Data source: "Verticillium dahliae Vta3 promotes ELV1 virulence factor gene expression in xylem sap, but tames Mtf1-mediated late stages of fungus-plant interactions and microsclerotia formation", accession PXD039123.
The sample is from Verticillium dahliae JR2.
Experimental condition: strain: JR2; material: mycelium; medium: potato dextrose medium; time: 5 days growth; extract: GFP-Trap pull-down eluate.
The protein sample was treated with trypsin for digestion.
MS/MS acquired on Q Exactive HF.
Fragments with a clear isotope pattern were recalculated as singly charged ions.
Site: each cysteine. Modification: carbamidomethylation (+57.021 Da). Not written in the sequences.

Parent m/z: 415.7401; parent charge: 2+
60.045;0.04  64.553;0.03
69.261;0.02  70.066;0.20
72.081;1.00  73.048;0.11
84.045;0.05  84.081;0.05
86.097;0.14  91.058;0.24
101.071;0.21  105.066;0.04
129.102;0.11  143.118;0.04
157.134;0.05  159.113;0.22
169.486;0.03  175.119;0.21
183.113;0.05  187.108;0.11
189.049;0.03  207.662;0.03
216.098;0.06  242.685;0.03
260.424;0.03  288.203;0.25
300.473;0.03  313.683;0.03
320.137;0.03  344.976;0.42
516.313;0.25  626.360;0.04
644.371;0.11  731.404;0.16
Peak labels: 72.081 [imm(V)] | 288.203 [y2+] | 516.313 [y4+] | 159.113 [a2+] | 175.119 [y1+] | 101.071 [imm(Q)] | 731.404 [y6+] | 86.097 [imm(L/I)] | 644.371 [y5+] | 187.108 [b2+] | 216.098 [internal SQ] | 84.045 [imm(E-H2O)] | 60.045 [imm(S)] | 626.360 [y5-H2O+] | 313.683 [y5-H2O++]
Interpretation: VSQVEIR
Probability correct: 99%
Matched intensity: 65%; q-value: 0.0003